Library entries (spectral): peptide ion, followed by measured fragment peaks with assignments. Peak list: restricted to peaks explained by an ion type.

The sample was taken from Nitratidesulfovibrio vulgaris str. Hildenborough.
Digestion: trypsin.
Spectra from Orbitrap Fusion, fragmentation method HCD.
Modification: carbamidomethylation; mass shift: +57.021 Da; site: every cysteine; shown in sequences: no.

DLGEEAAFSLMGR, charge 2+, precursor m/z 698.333
201.124 | 100.0% [a2+]; 852.443 | 100.0% [y8+]; 981.486 | 90.9% [y9+];
781.406 | 86.7% [y7+]; 710.369 | 82.6% [y6+]; 1167.551 | 79.3% [y11+];
563.299 | 48.0% [y5+]; 229.119 | 38.5% [b2+]; 187.072 | 32.4% [int(GE)];
286.141 | 28.3% [b3+]; 316.115 | 21.1% [int(GEE)]; 1110.529 | 16.6% [y10+];
363.182 | 14.9% [y3+]; 232.141 | 14.2% [y2+]; 476.267 | 14.0% [y4+];
159.077 | 9.1% [int(GE-CO)]; 175.120 | 9.0% [y1+]; 415.184 | 8.9% [b4+];
963.471 | 8.5% [y9-H2O+]; 615.263 | 7.2% [b6+]; 1149.537 | 6.7% [y11-H2O+];
387.152 | 6.3% [int(GEEA)]; 259.094 | 5.9% [int(EE)]; 686.303 | 5.7% [b7+];
544.228 | 4.7% [b5+]; 201.089 | 4.5% [int(EA)]; 387.189 | 4.5% [a4+];
235.109 | 4.4% [int(FS)]; 397.173 | 4.3% [b4-H2O+]; 102.056 | 4.1% [immonium E];
300.157 | 4.0% [int(LGE)]; 120.082 | 3.8% [immonium F]; 312.120 | 3.8% [int(EEA-H2O)];
298.104 | 3.8% [int(GEE-H2O)]; 597.255 | 3.5% [b6-H2O+]; 330.131 | 3.4% [int(EEA)];
526.217 | 3.3% [b5-H2O+]; 207.114 | 3.2% [int(FS-CO)]; 241.083 | 3.2% [int(EE-H2O)];
668.292 | 2.8% [b7-H2O+]; 429.201 | 2.8% [int(LGEE)]; 1092.521 | 2.8% [y10-H2O+]
Confidence: 0.99

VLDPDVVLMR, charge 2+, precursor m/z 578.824
829.464 | 100.0% [y7+]; 944.491 | 54.1% [y8+]; 185.166 | 46.8% [a2+];
617.383 | 25.7% [y5+]; 415.235 | 20.4% [y7++]; 518.313 | 18.4% [y4+];
213.161 | 18.4% [b2+]; 732.410 | 15.1% [y6+]; 328.188 | 10.9% [b3+];
175.120 | 9.4% [y1+]; 1057.573 | 8.9% [y9+]; 213.087 | 8.0% [int(DP)];
201.124 | 7.6% [int(LD-CO)]; 328.114 | 7.3% [int(DPD)]; 419.246 | 5.3% [y3+];
306.160 | 2.4% [y2+]; 312.157 | 2.2% [int(PDV)]; 229.119 | 2.1% [int(LD)];
185.093 | 2.1% [int(DP-CO)]; 427.184 | 2.0% [int(DPDV)]
Confidence: 0.99

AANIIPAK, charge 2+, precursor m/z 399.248
315.204 | 100.0% [y3+]; 115.087 | 36.1% [a2+]; 428.289 | 22.5% [y4+];
129.103 | 22.0% [y1-H2O+]; 143.082 | 20.9% [b2+]; 147.114 | 19.8% [y1+];
200.140 | 17.3% [y2-H2O+]; 130.087 | 15.8% [y1-NH3+]; 218.151 | 15.4% [y2+];
655.416 | 12.7% [y6+]; 257.125 | 11.9% [b3+]; 299.173 | 4.9% [int(ANI)];
297.193 | 3.6% [y3-H2O+]
Confidence: 0.99

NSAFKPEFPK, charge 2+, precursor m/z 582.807
617.333 | 100.0% [y5+]; 244.167 | 80.4% [y2+]; 892.496 | 54.2% [y7+];
202.083 | 52.0% [b2+]; 129.103 | 43.4% [y1-H2O+]; 963.535 | 41.4% [y8+];
273.120 | 41.0% [b3+]; 745.429 | 32.4% [y6+]; 525.787 | 32.1% [y9++];
174.088 | 26.4% [a2+]; 120.081 | 24.9% [immonium F]; 391.236 | 23.2% [y3+];
921.454 | 22.9% [b8+]; 227.104 | 21.1% [int(PE)]; 226.156 | 19.7% [y2-H2O+];
574.299 | 19.4% [precursor-NH3++]; 147.113 | 19.0% [y1+]; 502.268 | 18.3% [y4-H2O+];
374.173 | 17.5% [int(PEF)]; 482.271 | 17.3% [y8++]; 276.171 | 15.8% [int(FK)];
255.110 | 11.7% [b3-H2O+]; 756.370 | 11.0% [b7-H2O+]; 420.190 | 9.9% [b4+];
199.108 | 8.7% [int(PE-CO)]; 774.382 | 7.5% [b7+]; 1050.564 | 7.3% [y9+];
245.126 | 4.0% [a3+]; 130.087 | 3.9% [y1-NH3+]; 373.221 | 3.5% [y6++];
520.278 | 3.5% [y4+]; 904.429 | 3.4% [b8-NH3+]
Confidence: 0.99